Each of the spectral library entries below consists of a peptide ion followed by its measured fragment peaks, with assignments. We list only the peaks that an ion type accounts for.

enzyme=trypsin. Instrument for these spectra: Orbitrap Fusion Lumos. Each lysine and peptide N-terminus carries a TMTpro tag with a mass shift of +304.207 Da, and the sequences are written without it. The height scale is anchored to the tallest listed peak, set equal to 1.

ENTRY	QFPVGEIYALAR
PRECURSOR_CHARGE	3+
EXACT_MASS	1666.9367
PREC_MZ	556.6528
- 120.081 (0.171) imm(F),
- 175.119 (0.073) y1,
- 300.156 (0.060) internal-GEI,
- 305.215 (0.047) whole tag,
- 359.239 (0.062) y3,
- 405.279 (0.084) a1,
- 430.277 (0.181) y4,
- 433.273 (0.682) b1,
- 552.345 (0.118) a2,
- 580.341 (1.000) b2,
- 593.337 (0.414) y5,
- 706.422 (0.215) y6,
- 833.480 (0.069) b5,
- 835.465 (0.088) y7,
- 892.486 (0.564) y8,
- 962.530 (0.078) b6,
- 991.562 (0.094) y9
Estimated confidence: 0.99

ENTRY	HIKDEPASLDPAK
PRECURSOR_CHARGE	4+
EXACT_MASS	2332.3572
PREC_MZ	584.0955
- 141.102 (0.116) internal-PA-CO,
- 169.097 (0.103) internal-PA,
- 238.118 (0.073) internal-PAS-H2O,
- 256.129 (0.064) internal-PAS,
- 305.214 (0.095) whole tag,
- 310.208 (0.695) y3^2,
- 329.891 (0.051) b3^3,
- 367.722 (0.055) y4^2,
- 368.233 (0.409) b4^3,
- 411.247 (0.553) b5^3,
- 442.273 (0.332) b1,
- 443.598 (0.346) b6^3,
- 451.319 (0.692) y1,
- 467.277 (0.177) b7^3,
- 494.333 (0.217) b3^2,
- 522.356 (0.726) y2,
- 551.846 (0.467) b4^2,
- 555.357 (0.074) b2,
- 572.325 (0.129) b10^3,
- 616.367 (0.806) b5^2,
- 619.409 (1.000) y3,
- 700.412 (0.146) b7^2,
- 734.436 (0.161) y4,
- 734.923 (0.229) b8-H2O^2,
- 743.928 (0.131) b8^2,
- 857.983 (0.208) b10^2
Estimated confidence: 0.99

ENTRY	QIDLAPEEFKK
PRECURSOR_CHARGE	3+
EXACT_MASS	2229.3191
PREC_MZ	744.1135
- 305.214 (0.136) whole tag,
- 433.273 (0.263) b1,
- 451.319 (1.000) y1,
- 661.384 (0.345) b3,
- 693.417 (0.259) y6^2,
- 774.469 (0.213) b4,
- 845.503 (0.316) b5,
- 1385.830 (0.199) y6
Estimated confidence: 0.99

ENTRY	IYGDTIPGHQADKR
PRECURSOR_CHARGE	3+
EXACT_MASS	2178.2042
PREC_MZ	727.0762
- 175.119 (0.105) y1,
- 304.214 (0.488) y2^2,
- 390.303 (0.333) a1,
- 418.298 (0.669) b1,
- 581.362 (0.193) b2,
- 598.334 (0.115) y8-NH3^2,
- 606.261 (0.137) internal-PGHQAD,
- 606.842 (0.771) y8^2,
- 607.421 (0.639) y2,
- 713.909 (0.260) y10^2,
- 753.409 (0.505) b4,
- 793.484 (0.142) y4,
- 836.447 (0.116) b5-H2O,
- 854.456 (0.433) b5,
- 881.463 (0.278) y13^2,
- 921.542 (0.118) y5,
- 939.549 (0.117) a6,
- 949.534 (0.134) b6-H2O,
- 967.541 (0.456) b6,
- 1195.650 (0.105) y8-NH3,
- 1212.676 (1.000) y8
Estimated confidence: 0.99

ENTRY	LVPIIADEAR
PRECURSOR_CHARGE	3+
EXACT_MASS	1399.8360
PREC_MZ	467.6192
- 158.092 (0.012) y1-NH3,
- 175.118 (0.054) y1,
- 183.149 (0.091) internal-PI-CO,
- 187.071 (0.013) internal-AD,
- 211.144 (0.041) internal-PI,
- 229.129 (0.030) y2-NH3,
- 245.076 (0.018) internal-DE,
- 246.155 (0.135) y2,
- 300.155 (0.018) internal-IAD,
- 305.214 (0.051) whole tag,
- 316.112 (0.028) internal-ADE,
- 357.187 (0.020) y3-H2O,
- 375.198 (0.191) y3,
- 387.150 (0.019) internal-ADEA,
- 390.303 (0.091) a1,
- 418.298 (0.500) b1,
- 429.197 (0.011) internal-IADE,
- 473.198 (0.016) y4-NH3,
- 489.372 (0.056) a2,
- 490.224 (0.143) y4,
- 517.366 (1.000) b2,
- 544.236 (0.016) y5-NH3,
- 561.261 (0.385) y5,
- 614.420 (0.022) b3,
- 657.322 (0.010) y6-NH3,
- 674.345 (0.451) y6,
- 699.507 (0.046) a4,
- 727.502 (0.187) b4,
- 787.428 (0.087) y7,
- 884.481 (0.058) y8
Estimated confidence: 0.99

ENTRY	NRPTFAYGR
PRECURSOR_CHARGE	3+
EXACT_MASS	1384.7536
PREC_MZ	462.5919
- 136.076 (0.171) imm(Y),
- 158.092 (0.137) y1-NH3,
- 175.119 (0.224) y1,
- 215.113 (0.092) y2-NH3,
- 288.183 (0.141) b2^2,
- 305.214 (0.085) whole tag,
- 378.177 (0.106) y3-NH3,
- 395.204 (0.179) y3,
- 417.212 (0.091) internal-PTFA,
- 419.257 (0.083) b1,
- 456.587 (0.087) precursor-H2O^3,
- 466.240 (0.295) y4,
- 496.286 (0.154) b6^2,
- 558.333 (0.233) b2-NH3,
- 577.816 (0.102) b7^2,
- 613.312 (0.640) y5,
- 714.357 (0.236) y6,
- 756.434 (0.066) b4-NH3,
- 793.398 (0.063) y7-H2O,
- 811.409 (1.000) y7,
- 950.484 (0.113) y8-NH3
Estimated confidence: 0.99